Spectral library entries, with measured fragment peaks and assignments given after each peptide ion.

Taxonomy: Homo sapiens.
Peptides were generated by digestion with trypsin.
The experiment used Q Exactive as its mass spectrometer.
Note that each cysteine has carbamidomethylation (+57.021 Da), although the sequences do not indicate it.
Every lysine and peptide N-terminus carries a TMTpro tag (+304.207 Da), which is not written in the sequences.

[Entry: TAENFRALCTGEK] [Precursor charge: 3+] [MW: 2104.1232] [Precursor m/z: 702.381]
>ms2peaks
{305.214, 11} intact tag
{406.262, 9} b1
{418.298, 8}
{451.320, 25} y1
{459.365, 9}
{477.298, 6} b2
{606.342, 12} b3
{637.383, 6} y3
{720.383, 9} b4
{738.430, 12} y4
{835.204, 6}
{898.460, 11} y5
{973.000, 63}
{975.003, 19}
{975.509, 60}
{1082.585, 16} y7
{1784.856, 100}
{1790.875, 81}
Estimated confidence: 99%

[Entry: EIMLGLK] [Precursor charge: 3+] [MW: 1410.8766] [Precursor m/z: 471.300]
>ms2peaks
{278.793, 16}
{305.211, 18}
{310.996, 18}
{343.148, 16}
{413.785, 14}
{434.257, 30} b1
{451.320, 100} y1
{467.101, 16}
{490.292, 18}
{547.341, 86} b2
{606.876, 17}
{610.524, 20}
{621.427, 61} y3
{678.380, 95} b3
{848.484, 69} b5
{972.303, 33}
{1101.049, 72}
Estimated confidence: 99%

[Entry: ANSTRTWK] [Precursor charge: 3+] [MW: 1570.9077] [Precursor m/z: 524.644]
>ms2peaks
{376.251, 8} b1
{451.320, 27} y1
{459.366, 8}
{490.294, 6} b2
{577.327, 9} b3
{596.337, 6}
{619.412, 6}
{637.398, 12} y2
{708.902, 35}
{738.445, 14} y3
{817.447, 15} b5-NH3
{1249.641, 56}
{1251.641, 100}
{1259.669, 57}
{1261.680, 78}
Estimated confidence: 99%

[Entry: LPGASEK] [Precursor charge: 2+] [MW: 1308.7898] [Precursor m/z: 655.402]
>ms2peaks
{305.215, 10} intact tag
{390.304, 18} a1
{418.298, 67} b1
{451.315, 9} y1
{543.832, 1}
{580.367, 3} y2
{588.301, 1}
{667.394, 6} y3
{732.371, 2}
{737.387, 4}
{754.368, 1}
{795.454, 3} y5
{859.484, 3} b6
{874.494, 2} y6-H2O
{877.494, 3}
{892.505, 100} y6
{1148.658, 31}
{1152.671, 34}
{1154.677, 23}
Estimated confidence: 99%